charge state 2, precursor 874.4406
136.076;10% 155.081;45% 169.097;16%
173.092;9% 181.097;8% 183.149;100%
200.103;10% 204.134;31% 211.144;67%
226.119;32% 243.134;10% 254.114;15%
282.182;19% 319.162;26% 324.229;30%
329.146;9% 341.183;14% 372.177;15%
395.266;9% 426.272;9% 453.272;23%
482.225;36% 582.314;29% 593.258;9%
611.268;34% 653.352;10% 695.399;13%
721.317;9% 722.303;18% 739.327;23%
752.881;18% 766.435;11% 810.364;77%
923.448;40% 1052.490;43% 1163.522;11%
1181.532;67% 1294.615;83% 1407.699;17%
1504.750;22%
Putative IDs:
#1 ATAPILEEIAQEYDGK (0.99)
Modified residues: none
Chemical formula: C77H122N18O28
Precursor error: -0.5 ppm
Backbone bonds with an ion: 13 of 15
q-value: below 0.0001
Taxon: Prevotella intermedia
Neutral mass: 1746.867 Da
Order not fixed by the main ion series: A1-T2, G15-K16
Peak identities: 136.08 is imm Y; 155.08 is b2-H2O+; 169.10 is internal AP; 173.09 is b2+; 183.15 is internal PI-CO; 200.10 is internal AQ; 204.13 is y2+; 211.14 is internal PI; 226.12 is b3-H2O+; 243.13 is internal LE; 282.18 is internal API; 319.16 is y3+; 324.23 is internal PIL; 329.15 is internal AQE; 341.18 is b4+; 372.18 is internal LEE; 395.27 is internal APIL; 453.27 is internal PILE; 482.23 is y4+; 582.31 is internal PILEE; 593.26 is y5-H2O+; 611.27 is y5+; 695.40 is internal PILEEI; 721.32 is y6-H2O+; 722.30 is y6-NH3+; 739.33 is y6+; 752.88 is y13++; 810.36 is y7+; 923.45 is y8+; 1052.49 is y9+; 1163.52 is y10-H2O+; 1181.53 is y10+; 1294.62 is y11+; 1407.70 is y12+; 1504.75 is y13+

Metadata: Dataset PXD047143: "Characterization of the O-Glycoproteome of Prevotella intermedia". Source species: Prevotella intermedia ATCC 25611 = DSM 20706. The protease here was trypsin. Spectrometer: Orbitrap Fusion Lumos.